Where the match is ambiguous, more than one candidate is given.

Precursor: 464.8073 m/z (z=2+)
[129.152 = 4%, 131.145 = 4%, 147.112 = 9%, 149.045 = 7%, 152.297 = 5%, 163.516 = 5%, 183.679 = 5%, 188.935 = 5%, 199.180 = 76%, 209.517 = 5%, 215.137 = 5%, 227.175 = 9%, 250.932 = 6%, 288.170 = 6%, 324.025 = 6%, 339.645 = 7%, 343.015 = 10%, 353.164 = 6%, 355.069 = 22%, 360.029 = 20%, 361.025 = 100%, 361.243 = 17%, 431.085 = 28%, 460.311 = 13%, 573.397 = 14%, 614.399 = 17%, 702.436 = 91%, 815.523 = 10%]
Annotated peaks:
147.112 → y1
199.180 → a2
215.137 → int TL
227.175 → b2
361.243 → y3
460.311 → y4
573.397 → y5
702.436 → y6
815.523 → y7
Possible sequences:
1. LLEIVTLK | near certain, 99%
Bond coverage: 6 of 7 | Precursor neutral mass: 927.600 Da | Order not shown by the fragments: T6-L7

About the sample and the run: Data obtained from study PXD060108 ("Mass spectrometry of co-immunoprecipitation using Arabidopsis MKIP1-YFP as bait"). The sample originates from Arabidopsis thaliana. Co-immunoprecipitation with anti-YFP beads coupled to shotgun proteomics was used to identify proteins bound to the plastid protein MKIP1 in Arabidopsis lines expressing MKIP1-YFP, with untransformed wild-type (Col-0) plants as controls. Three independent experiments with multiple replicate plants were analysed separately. Sample conditions: strain: Col-0; extract: anti-YFP co-immunoprecipitate. The protease used was trypsin. Which instrument? Q Exactive. Where isotope peaks gave a fragment's charge, it was converted to its singly charged m/z.